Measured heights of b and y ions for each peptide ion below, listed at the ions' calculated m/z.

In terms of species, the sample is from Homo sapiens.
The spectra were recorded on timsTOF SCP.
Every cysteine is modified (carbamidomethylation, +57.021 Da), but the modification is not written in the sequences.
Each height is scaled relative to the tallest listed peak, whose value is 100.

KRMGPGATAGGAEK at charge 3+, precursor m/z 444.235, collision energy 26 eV
(266.640; 24.4) <y6^2>; (276.155; 43.1) <y2>; (285.663; 95.0) <b5^2>; (349.692; 91.3) <b7^2>; (381.193; 37.5) <y9^2>; (400.216; 64.4) <b8^2>; (404.214; 90.6) <y4>; (461.235; 65.6) <y5>; (473.265; 30.0) <b4>; (492.756; 80.6) <b11^2>
(528.274; 11.2) <b12^2>; (532.273; 80.0) <y6>; (627.340; 35.0) <b6>; (633.320; 59.4) <y7>; (698.377; 40.0) <b7>; (761.379; 100.0) <y9>

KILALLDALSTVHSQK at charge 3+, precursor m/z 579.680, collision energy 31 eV
(355.270; 41.5) <b3>; (362.203; 82.6) <y3>; (393.709; 65.1) <y7^2>; (426.307; 46.7) <b4>; (485.769; 42.0) <y9^2>; (499.262; 68.8) <y4>; (539.392; 78.3) <b5>; (543.283; 49.0) <y10^2>; (598.331; 46.7) <y5>; (599.825; 42.0) <y11^2>
(652.476; 34.9) <b6>; (691.886; 43.4) <y13^2>; (699.378; 42.9) <y6>; (731.935; 44.8) <b14^2>; (748.428; 59.0) <y14^2>; (767.503; 29.7) <b7>; (786.410; 100.0) <y7>; (838.540; 27.4) <b8>; (899.495; 43.9) <y8>; (951.624; 24.1) <b9>
(970.532; 20.8) <y9>; (1085.559; 35.4) <y10>

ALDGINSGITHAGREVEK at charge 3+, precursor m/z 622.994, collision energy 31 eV
(276.155; 34.9) <y2>; (300.155; 34.4) <b3>; (357.177; 13.7) <b4>; (375.224; 34.4) <y3>; (463.246; 48.0) <y8^2>; (470.261; 19.0) <b5>; (504.266; 10.6) <y4>; (513.770; 43.6) <y9^2>; (598.823; 30.7) <y11^2>; (642.339; 97.8) <y12^2>
(699.360; 100.0) <y13^2>; (717.389; 22.9) <y6>; (746.879; 28.2) <b15^2>; (755.902; 29.9) <y14^2>; (784.413; 36.6) <y15^2>; (788.426; 31.6) <y7>; (841.441; 5.6) <b9>; (841.926; 59.8) <y16^2>; (925.485; 8.7) <y8>; (1026.533; 6.7) <y9>

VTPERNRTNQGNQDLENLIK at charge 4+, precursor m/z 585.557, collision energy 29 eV
(365.229; 70.3) <y6^2>; (427.219; 25.8) <b4>; (487.324; 67.2) <y4>; (616.366; 63.3) <y5>; (627.321; 93.8) <b11^2>; (684.342; 63.3) <b12^2>; (693.355; 100.0) <y12^2>; (729.451; 61.7) <y6>; (748.372; 99.2) <b13^2>; (805.885; 67.2) <b14^2>
(844.477; 32.8) <y7>; (983.970; 83.6) <b17^2>

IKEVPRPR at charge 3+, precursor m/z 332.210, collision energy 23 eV
(272.172; 52.9) <y2>; (312.701; 75.5) <y5^2>; (371.229; 30.4) <b3>; (377.222; 100.0) <y6^2>; (470.297; 24.0) <b4>; (567.350; 35.3) <b5>; (624.394; 18.6) <y5>; (753.437; 41.2) <y6>

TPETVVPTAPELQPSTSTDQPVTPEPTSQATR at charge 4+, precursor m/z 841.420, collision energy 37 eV
(328.150; 67.0) <b3>; (429.198; 100.0) <b4>; (528.266; 72.2) <b5>; (627.335; 86.6) <b6>; (760.395; 97.9) <y7>; (896.472; 72.2) <b9>

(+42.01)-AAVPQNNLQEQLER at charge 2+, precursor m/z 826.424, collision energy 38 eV
(284.160; 63.3) <b3>; (304.162; 75.2) <y2>; (545.304; 60.5) <y4>; (674.347; 100.0) <y5>; (802.405; 49.5) <y6>; (850.442; 73.4) <b8>; (915.489; 55.0) <y7>; (1029.532; 42.2) <y8>; (1368.687; 8.3) <y11>

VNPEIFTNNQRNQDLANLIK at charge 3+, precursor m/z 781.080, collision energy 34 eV
(260.197; 36.4) <y2>; (440.214; 100.0) <b4>; (770.913; 63.6) <y13^2>; (801.414; 50.8) <b7>; (821.437; 55.9) <y14^2>; (894.971; 42.6) <y15^2>; (951.513; 62.5) <y16^2>; (1016.035; 68.2) <y17^2>; (1064.561; 47.7) <y18^2>; (1121.582; 33.8) <y19^2>

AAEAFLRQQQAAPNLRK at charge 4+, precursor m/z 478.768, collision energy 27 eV
(272.124; 44.7) <b3>; (303.214; 35.0) <y2>; (314.200; 48.6) <y5^2>; (349.719; 30.4) <y6^2>; (444.240; 30.4) <b8^2>; (449.267; 27.7) <y8^2>; (508.270; 35.0) <b9^2>; (513.296; 30.7) <y9^2>; (530.341; 53.8) <y4>; (607.817; 31.3) <b11^2>
(627.394; 100.0) <y5>; (655.376; 72.7) <y11^2>; (698.431; 67.2) <y6>; (711.918; 21.9) <y12^2>; (759.415; 16.7) <b7>; (769.468; 50.8) <y7>; (785.452; 36.8) <y13^2>; (820.971; 78.7) <y14^2>; (885.492; 24.3) <y15^2>; (897.526; 18.8) <y8>
(1015.532; 16.7) <b9>; (1153.644; 21.3) <y10>; (1214.628; 10.9) <b11>

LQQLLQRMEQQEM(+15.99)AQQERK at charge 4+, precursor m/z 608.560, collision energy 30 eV
(242.150; 80.0) <b2>; (370.208; 91.3) <b3>; (453.727; 100.0) <y7^2>; (483.293; 52.2) <b4>; (560.315; 95.7) <y4>; (596.377; 20.0) <b5>; (688.374; 69.6) <y5>; (759.411; 40.0) <y6>; (854.399; 55.7) <y13^2>; (872.429; 46.1) <b14^2>
(906.446; 53.9) <y7>; (918.428; 48.7) <y14^2>; (974.970; 53.1) <y15^2>

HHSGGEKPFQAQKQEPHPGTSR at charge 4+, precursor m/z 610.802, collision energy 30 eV
(275.125; 100.0) <b2>; (419.179; 87.1) <b4>; (517.273; 23.1) <y5>; (751.385; 84.3) <y7>; (805.905; 97.2) <y14^2>; (893.935; 78.7) <b16^2>